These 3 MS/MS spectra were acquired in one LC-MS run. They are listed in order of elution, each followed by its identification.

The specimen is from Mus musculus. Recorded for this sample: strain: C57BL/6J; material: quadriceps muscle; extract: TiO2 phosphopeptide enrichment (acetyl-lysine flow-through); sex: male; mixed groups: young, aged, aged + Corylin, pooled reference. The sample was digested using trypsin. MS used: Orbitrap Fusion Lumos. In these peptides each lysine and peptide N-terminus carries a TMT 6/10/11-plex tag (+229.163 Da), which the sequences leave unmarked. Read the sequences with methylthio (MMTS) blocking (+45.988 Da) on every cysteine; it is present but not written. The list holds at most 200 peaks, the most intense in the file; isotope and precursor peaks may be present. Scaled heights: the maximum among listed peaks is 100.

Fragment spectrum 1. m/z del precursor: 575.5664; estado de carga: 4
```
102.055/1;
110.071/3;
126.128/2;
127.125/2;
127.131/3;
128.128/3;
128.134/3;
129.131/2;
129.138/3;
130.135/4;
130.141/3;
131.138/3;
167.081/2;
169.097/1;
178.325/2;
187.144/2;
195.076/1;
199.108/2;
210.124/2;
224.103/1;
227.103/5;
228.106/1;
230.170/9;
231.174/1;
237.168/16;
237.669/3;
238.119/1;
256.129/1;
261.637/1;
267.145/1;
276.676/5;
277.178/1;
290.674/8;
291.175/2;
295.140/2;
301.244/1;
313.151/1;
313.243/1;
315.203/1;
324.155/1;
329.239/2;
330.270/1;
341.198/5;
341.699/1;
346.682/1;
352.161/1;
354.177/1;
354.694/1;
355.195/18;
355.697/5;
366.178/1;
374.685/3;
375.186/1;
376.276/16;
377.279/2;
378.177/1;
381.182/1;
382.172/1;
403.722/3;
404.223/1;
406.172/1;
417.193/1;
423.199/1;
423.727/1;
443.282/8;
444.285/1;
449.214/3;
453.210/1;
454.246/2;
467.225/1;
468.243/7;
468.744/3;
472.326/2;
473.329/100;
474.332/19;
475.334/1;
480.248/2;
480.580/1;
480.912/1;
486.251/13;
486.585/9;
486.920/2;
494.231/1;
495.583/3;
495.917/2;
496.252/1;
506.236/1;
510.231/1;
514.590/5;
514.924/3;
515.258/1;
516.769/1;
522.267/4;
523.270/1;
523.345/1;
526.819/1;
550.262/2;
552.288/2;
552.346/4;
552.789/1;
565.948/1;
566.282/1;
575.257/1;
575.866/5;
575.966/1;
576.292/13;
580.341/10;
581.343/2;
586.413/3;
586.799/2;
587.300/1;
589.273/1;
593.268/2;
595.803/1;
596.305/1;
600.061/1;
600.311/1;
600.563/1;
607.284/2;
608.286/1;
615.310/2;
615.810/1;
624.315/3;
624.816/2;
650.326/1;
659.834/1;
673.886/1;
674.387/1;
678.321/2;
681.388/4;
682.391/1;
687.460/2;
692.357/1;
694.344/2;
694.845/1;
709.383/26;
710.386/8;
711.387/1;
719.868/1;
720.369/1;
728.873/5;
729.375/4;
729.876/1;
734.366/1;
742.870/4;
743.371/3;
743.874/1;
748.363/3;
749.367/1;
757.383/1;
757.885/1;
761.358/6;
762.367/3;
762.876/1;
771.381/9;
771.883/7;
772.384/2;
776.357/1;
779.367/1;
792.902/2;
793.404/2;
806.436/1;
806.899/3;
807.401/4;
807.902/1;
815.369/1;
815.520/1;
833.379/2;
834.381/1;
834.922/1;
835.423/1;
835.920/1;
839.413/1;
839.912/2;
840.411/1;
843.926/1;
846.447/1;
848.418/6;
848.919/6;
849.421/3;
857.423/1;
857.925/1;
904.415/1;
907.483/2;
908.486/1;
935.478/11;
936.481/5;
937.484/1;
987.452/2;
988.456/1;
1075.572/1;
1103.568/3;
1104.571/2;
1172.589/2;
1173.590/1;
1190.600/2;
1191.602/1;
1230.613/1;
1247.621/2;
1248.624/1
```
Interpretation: VNHEPEPASGAS(-18.01)PGATIPK (confidence 0.90)
Modifications: dehydration on S12
Monoisotopic mass: 2298.2374 Da
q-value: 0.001
Stretches of unproven order: none
Peak labels: immonium E 102.06 | immonium H 110.07 | tag reporter 126.13 | tag reporter 127.13 | tag reporter 127.13 | tag reporter 128.13 | tag reporter 128.13 | tag reporter 129.13 | tag reporter 129.14 | tag reporter 130.14 | tag reporter 130.14 | tag reporter 131.14 | internal S(-18.01)P 167.08 | internal PA 169.10 | internal EP-CO 199.11 | internal S(-18.01)PG 224.10 | internal EP 227.10 | internal EP 13C 228.11 | whole tag 230.17 | whole tag 13C 231.17 | y(2) 2+ 237.17 | y(2) 2+ 13C 237.67 | internal AS(-18.01)P 238.12 | internal PAS 256.13 | b(3) 2+ 290.67 | b(3) 2+ 13C 291.18 | internal GAS(-18.01)P 295.14 | a(1) 301.24 | internal PASG 313.15 | internal PEP 324.16 | b(1) 329.24 | b(4)-NH3 2+ 346.68 | b(4) 2+ 355.20 | b(4) 2+ 13C 355.70 | y(1) 376.28 | y(1) 13C 377.28 | b(5) 2+ 403.72 | b(5) 2+ 13C 404.22 | b(2) 443.28 | b(2) 13C 444.29 | internal PASGAS(-18.01) 453.21 | b(6) 2+ 468.24 | b(6) 2+ 13C 468.74 | y(2) 473.33 | y(2) 13C 474.33 | y(2) 13C2 475.33 | b(7) 2+ 516.77 | y(9) 2+ 526.82 | b(8) 2+ 552.29 | a(3) 552.35 | b(8) 2+ 13C 552.79 | b(3) 580.34 | b(3) 13C 581.34 | y(3) 586.41 | b(9)-H2O 2+ 586.80 | b(9)-H2O 2+ 13C 587.30 | b(9) 2+ 595.80 | b(9) 2+ 13C 596.31 | b(10)-H2O 2+ 615.31 | b(10)-H2O 2+ 13C 615.81 | b(10) 2+ 624.32 | b(10) 2+ 13C 624.82 | b(11) 2+ 659.83 | y(13)-H2O 2+ 673.89 | y(13)-H2O 2+ 13C 674.39 | a(4) 681.39 | a(4) 13C 682.39 | y(4) 687.46 | b(4)-NH3 692.36 | b(12) 2+ 694.34 | b(12) 2+ 13C 694.85 | b(4) 709.38 | b(4) 13C 710.39 | b(4) 13C2 711.39 | b(13) 2+ 742.87 | b(13) 2+ 13C 743.37 | b(13) 2+ 13C2 743.87 | b(14) 2+ 771.38 | b(14) 2+ 13C 771.88 | b(14) 2+ 13C2 772.38 | b(5) 806.44 | b(15) 2+ 806.90 | b(15) 2+ 13C 807.40 | b(15) 2+ 13C2 807.90 | y(6) 815.52 | b(16)-H2O 2+ 848.42 | b(16)-H2O 2+ 13C 848.92 | b(16)-H2O 2+ 13C2 849.42 | b(16) 2+ 857.42 | b(16) 2+ 13C 857.93 | a(6) 907.48 | a(6) 13C 908.49 | b(6) 935.48 | b(6) 13C 936.48 | b(6) 13C2 937.48 | a(8) 1075.57 | b(8) 1103.57 | b(8) 13C 1104.57 | b(9)-H2O 1172.59 | b(9)-H2O 13C 1173.59 | b(9) 1190.60 | b(9) 13C 1191.60 | b(10) 1247.62 | b(10) 13C 1248.62

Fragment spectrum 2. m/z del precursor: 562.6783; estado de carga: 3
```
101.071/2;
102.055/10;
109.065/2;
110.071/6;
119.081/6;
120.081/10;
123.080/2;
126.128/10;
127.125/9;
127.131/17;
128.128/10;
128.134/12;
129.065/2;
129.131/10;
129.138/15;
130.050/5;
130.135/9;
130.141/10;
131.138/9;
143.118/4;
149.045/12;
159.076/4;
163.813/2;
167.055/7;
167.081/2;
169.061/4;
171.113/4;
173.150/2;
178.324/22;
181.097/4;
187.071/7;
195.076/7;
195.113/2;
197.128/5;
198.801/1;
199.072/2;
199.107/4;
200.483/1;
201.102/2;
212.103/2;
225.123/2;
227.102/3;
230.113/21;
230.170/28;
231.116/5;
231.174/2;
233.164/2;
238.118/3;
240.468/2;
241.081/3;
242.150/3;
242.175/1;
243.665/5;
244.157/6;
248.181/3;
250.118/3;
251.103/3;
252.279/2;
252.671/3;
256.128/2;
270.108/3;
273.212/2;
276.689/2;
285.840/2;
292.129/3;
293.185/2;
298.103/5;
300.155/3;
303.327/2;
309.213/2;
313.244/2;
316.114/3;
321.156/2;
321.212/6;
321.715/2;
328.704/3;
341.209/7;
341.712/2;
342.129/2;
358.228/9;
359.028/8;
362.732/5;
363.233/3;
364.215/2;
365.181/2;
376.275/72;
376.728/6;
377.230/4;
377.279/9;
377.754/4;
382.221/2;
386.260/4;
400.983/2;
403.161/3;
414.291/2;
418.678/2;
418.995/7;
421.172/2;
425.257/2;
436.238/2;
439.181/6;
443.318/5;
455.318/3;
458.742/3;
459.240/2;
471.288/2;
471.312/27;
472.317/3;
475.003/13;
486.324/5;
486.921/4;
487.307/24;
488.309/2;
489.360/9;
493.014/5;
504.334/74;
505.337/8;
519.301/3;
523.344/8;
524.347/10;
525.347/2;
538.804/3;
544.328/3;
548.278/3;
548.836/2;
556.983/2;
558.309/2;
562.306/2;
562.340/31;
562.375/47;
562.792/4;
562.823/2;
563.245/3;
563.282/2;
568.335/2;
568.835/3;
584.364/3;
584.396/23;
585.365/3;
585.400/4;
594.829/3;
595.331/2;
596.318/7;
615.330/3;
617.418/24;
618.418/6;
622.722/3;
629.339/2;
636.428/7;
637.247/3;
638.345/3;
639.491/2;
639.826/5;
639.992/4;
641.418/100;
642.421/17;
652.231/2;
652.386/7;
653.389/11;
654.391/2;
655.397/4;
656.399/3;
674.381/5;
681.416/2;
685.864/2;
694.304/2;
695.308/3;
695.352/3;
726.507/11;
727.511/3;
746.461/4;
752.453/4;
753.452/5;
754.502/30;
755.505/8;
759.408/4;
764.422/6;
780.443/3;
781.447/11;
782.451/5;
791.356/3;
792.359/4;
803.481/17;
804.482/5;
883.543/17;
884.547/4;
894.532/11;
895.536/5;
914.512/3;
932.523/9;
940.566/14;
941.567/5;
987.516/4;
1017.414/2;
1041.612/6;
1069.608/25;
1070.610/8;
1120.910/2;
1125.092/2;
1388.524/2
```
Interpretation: GAILGIQ(+0.98)GEIQK (confidence 0.99)
Modifications: deamidation on Q7
Monoisotopic mass: 1685.0129 Da
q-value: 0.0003
Stretches of unproven order: G1-A2
Peak labels: immonium Q 101.07 | immonium E 102.06 | tag reporter 126.13 | tag reporter 127.13 | tag reporter 127.13 | tag reporter 128.13 | tag reporter 128.13 | tag reporter 129.13 | tag reporter 129.14 | tag reporter 130.14 | tag reporter 130.14 | tag reporter 131.14 | internal LG-CO 143.12 | internal Q(+0.98)G-CO 159.08 | internal LG 171.11 | internal Q(+0.98)G 187.07 | whole tag 230.17 | whole tag 13C 231.17 | internal IQ 242.15 | y(2)-NH3 2+ 244.16 | y(2) 2+ 252.67 | internal Q(+0.98)GE-H2O 298.10 | internal GIQ(+0.98) 300.16 | y(3) 2+ 309.21 | internal Q(+0.98)GE 316.11 | b(2) 358.23 | y(1) 376.28 | y(1) 13C 377.28 | a(3) 443.32 | b(3) 471.31 | b(3) 13C 472.32 | y(2)-H2O 486.32 | y(2)-NH3 487.31 | y(2)-NH3 13C 488.31 | y(2) 504.33 | y(2) 13C 505.34 | b(4) 584.40 | b(4) 13C 585.40 | y(3) 617.42 | y(3) 13C 618.42 | b(5) 641.42 | b(5) 13C 642.42 | a(6) 726.51 | a(6) 13C 727.51 | y(4) 746.46 | b(6) 754.50 | b(6) 13C 755.51 | y(5) 803.48 | y(5) 13C 804.48 | b(7) 883.54 | b(7) 13C 884.55 | y(6)-H2O 914.51 | y(6) 932.52 | b(8) 940.57 | b(8) 13C 941.57 | a(9) 1041.61 | b(9) 1069.61 | b(9) 13C 1070.61

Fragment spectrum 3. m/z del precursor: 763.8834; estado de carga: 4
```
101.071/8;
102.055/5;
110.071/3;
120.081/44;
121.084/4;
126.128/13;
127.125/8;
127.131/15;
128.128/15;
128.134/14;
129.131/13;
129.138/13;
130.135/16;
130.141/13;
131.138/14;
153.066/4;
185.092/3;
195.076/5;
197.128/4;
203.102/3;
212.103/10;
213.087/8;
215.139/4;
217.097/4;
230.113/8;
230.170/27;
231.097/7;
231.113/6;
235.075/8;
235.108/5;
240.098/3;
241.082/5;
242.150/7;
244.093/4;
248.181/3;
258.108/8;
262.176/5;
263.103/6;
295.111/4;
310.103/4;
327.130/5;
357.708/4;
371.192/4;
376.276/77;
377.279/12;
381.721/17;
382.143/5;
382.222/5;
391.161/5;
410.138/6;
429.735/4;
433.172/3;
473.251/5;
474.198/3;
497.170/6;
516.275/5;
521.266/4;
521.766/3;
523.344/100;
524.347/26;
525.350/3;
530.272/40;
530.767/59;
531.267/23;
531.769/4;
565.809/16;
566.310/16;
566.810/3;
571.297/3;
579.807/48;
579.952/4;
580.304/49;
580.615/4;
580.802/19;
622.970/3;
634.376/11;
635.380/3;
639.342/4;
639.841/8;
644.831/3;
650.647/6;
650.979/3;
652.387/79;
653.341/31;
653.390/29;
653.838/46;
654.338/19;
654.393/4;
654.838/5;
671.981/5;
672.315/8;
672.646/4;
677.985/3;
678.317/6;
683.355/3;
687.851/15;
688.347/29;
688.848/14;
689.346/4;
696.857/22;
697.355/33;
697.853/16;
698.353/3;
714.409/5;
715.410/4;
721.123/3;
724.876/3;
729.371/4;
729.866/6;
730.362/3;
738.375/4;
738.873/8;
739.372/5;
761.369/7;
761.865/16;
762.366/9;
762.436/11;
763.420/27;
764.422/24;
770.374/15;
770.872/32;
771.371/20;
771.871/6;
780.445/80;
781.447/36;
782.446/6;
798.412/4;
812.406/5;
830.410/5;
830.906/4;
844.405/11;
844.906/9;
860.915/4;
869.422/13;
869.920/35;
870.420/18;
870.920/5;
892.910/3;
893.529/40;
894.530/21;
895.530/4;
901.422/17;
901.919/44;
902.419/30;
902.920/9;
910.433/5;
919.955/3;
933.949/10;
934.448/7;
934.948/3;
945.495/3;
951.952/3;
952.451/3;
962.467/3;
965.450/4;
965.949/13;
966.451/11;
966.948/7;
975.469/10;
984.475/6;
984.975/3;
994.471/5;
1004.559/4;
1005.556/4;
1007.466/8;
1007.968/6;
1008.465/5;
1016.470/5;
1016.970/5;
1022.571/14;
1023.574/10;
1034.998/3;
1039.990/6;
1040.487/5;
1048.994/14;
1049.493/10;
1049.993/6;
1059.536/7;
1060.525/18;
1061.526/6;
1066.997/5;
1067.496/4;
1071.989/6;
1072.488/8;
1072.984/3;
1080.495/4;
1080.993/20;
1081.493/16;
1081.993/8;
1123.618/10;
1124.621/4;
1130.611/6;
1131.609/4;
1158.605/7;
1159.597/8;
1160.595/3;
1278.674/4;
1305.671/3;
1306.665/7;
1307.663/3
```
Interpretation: RAGAEGSSN(+0.98)VFSM(+15.99)FDQTQIQEFK (confidence 0.95)
Modifications: deamidation on N9 and oxidation on M13
Monoisotopic mass: 3051.5013 Da
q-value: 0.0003
Stretches of unproven order: R1-E5, G6-S7
Peak labels: immonium Q 101.07 | immonium E 102.06 | immonium F 120.08 | immonium F 13C 121.08 | tag reporter 126.13 | tag reporter 127.13 | tag reporter 127.13 | tag reporter 128.13 | tag reporter 128.13 | tag reporter 129.13 | tag reporter 129.14 | tag reporter 130.14 | tag reporter 130.14 | tag reporter 131.14 | internal QT-H2O 212.10 | internal FS-H2O 217.10 | internal QT 230.11 | whole tag 230.17 | internal SM(+15.99) 235.08 | internal FS 235.11 | internal QE-H2O 240.10 | internal QI 242.15 | internal DQ 244.09 | internal QE 258.11 | y(2) 2+ 262.18 | internal FD 263.10 | internal M(+15.99)F 295.11 | b(5) 2+ 357.71 | internal IQE 371.19 | y(1) 376.28 | y(1) 13C 377.28 | y(4)-H2O 2+ 381.72 | internal FSM(+15.99) 382.14 | y(4)-H2O 2+ 13C 382.22 | internal FDQ 391.16 | internal M(+15.99)FD 410.14 | b(7) 2+ 429.74 | b(8) 2+ 473.25 | internal SM(+15.99)FD 497.17 | y(2) 523.34 | y(2) 13C 524.35 | y(2) 13C2 525.35 | b(9) 2+ 530.77 | b(9) 2+ 13C 531.27 | b(9) 2+ 13C2 531.77 | b(10)-H2O 2+ 571.30 | b(10) 2+ 580.30 | b(10) 2+ 13C 580.80 | y(3)-H2O 634.38 | y(3)-H2O 13C 635.38 | b(11)-H2O 2+ 644.83 | y(3) 652.39 | y(3) 13C 653.39 | b(11) 2+ 653.84 | b(11) 2+ 13C 654.34 | y(3) 13C2 654.39 | b(11) 2+ 13C2 654.84 | y(9) 2+ 683.36 | b(12)-H2O 2+ 688.35 | b(12)-H2O 2+ 13C 688.85 | b(12)-H2O 2+ 13C2 689.35 | b(12) 2+ 697.36 | b(12) 2+ 13C 697.85 | b(12) 2+ 13C2 698.35 | b(5) 714.41 | b(5) 13C 715.41 | b(13)-H2O 2+ 761.87 | b(13)-H2O 2+ 13C 762.37 | y(4)-H2O 762.44 | b(13) 2+ 770.87 | b(13) 2+ 13C 771.37 | b(13) 2+ 13C2 771.87 | y(4) 780.45 | y(4) 13C 781.45 | y(4) 13C2 782.45 | y(11) 2+ 830.41 | y(11) 2+ 13C 830.91 | b(14) 2+ 844.41 | b(14) 2+ 13C 844.91 | b(15)-H2O 2+ 892.91 | y(5) 893.53 | y(5) 13C 894.53 | y(5) 13C2 895.53 | b(15) 2+ 901.92 | b(15) 2+ 13C 902.42 | b(15) 2+ 13C2 902.92 | b(8) 945.50 | b(16) 2+ 965.95 | b(16) 2+ 13C 966.45 | b(16) 2+ 13C2 966.95 | y(6)-NH3 1004.56 | y(6)-NH3 13C 1005.56 | b(17)-H2O 2+ 1007.47 | b(17)-H2O 2+ 13C 1007.97 | b(17)-H2O 2+ 13C2 1008.47 | b(17) 2+ 1016.47 | b(17) 2+ 13C 1016.97 | b(9) 1060.53 | b(9) 13C 1061.53 | b(18)-NH3 2+ 1071.99 | b(18)-NH3 2+ 13C 1072.49 | b(18)-NH3 2+ 13C2 1072.98 | b(18) 2+ 1080.50 | b(10) 1159.60 | b(10) 13C 1160.60 | a(11) 1278.67 | b(11) 1306.67 | b(11) 13C 1307.66